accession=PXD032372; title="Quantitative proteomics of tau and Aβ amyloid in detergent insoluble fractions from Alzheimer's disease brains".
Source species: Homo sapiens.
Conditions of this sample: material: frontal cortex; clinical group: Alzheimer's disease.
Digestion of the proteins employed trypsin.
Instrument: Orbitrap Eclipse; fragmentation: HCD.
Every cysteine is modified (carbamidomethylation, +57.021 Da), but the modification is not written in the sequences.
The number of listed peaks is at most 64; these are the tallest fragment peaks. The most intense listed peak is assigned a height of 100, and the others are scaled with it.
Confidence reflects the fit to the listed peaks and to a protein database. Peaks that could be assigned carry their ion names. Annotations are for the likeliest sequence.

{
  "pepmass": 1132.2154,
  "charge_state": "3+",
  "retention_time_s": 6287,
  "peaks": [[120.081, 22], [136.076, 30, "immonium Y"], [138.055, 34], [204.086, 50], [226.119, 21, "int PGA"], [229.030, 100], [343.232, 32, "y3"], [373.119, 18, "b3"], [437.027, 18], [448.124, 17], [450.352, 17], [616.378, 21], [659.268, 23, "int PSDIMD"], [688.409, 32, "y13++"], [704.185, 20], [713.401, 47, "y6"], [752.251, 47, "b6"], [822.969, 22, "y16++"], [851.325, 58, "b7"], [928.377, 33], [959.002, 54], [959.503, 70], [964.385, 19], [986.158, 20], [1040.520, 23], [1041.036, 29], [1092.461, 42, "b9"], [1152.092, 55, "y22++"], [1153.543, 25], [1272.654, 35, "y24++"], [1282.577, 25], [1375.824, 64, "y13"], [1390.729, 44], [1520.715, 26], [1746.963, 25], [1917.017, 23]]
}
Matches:
  DPCSYEVLQPSDIMDGPDPGAPVKLPCLPVK - 90%
Precursor error: -1.5 ppm
Bonds covered: 8 of 30
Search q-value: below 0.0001
Protein's organism: Homo sapiens
Precursor neutral mass: 3393.624 Da